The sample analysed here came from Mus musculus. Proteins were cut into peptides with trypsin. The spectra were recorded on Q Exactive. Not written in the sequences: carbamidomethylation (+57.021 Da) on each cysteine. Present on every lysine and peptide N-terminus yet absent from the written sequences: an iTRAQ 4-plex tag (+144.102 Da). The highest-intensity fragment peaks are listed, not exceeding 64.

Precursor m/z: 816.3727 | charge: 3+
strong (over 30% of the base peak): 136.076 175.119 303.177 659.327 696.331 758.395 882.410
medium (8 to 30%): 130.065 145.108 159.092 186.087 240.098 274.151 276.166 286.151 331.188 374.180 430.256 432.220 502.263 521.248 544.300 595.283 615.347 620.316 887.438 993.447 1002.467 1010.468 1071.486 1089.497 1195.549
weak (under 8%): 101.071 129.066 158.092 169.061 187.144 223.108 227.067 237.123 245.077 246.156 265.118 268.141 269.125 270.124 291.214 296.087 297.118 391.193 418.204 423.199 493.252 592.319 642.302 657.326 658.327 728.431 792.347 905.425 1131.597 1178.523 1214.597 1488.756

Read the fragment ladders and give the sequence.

With m/z 816.3727 and charge 3+, the precursor has a neutral mass of 2446.096 Da.

Here is the y series, read from the C-terminus and starting from water plus a proton (19.018):
y1 175.119: +156.101 = R
y2 303.177: +128.058 = Q
y3 432.220: +129.043 = E
y4 595.283: +163.063 = Y
y5 696.331: +101.048 = T
y6 882.410: +186.079 = W
y7 1010.468: +128.058 = Q
y9 1195.549: +185.081 = a gap consistent with A + N, or G + Q
Step from the final y ion to the whole peptide (MH+): 1251.55 = a stretch of undetermined residues

Reading from the N-terminal end, the b series starts at a proton (1.007):
b1 331.188: +330.181 = W with the terminal +144.10
b2 430.256: +99.068 = V
b3 544.300: +114.044 = N
b4 659.327: +115.027 = D
b5 758.395: +99.068 = V
b6 887.438: +129.043 = E
b7 1002.467: +115.029 = D
b8 1089.497: +87.030 = S

The complement of y 1195.549 lies 163.06 from b 1089.497: Y

Result: WVNDVEDSY(185.081 Da)QWTYEQR, incomplete where a mass is shown.

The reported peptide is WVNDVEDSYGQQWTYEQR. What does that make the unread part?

The gap of 185.081 is GQ, calculated 185.080.
Whole peptide: calculated 2446.095 Da, measured 2446.096.

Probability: 0.99
Fragment annotation:
ion	m/z
b4	659.33
imm(Y)	136.08
y5	696.33
y6	882.41
b5	758.40
y2	303.18
y1	175.12
b1	331.19
y4	595.28
b7	1002.47
imm(W)	159.09
b3	544.30
y7	1010.47
y9	1195.55
b8-H2O	1071.49
tag ion	145.11
b2	430.26
y3	432.22
b6	887.44
GQ internal	186.09
y2-NH3	286.15
b8	1089.50
y7-NH3	993.45
ED-H2O internal	227.07
y1-NH3	158.09
imm(Q)	101.07
y9-NH3	1178.52
TY internal	265.12
TY-CO internal	237.12
ED internal	245.08
b4-NH3	642.30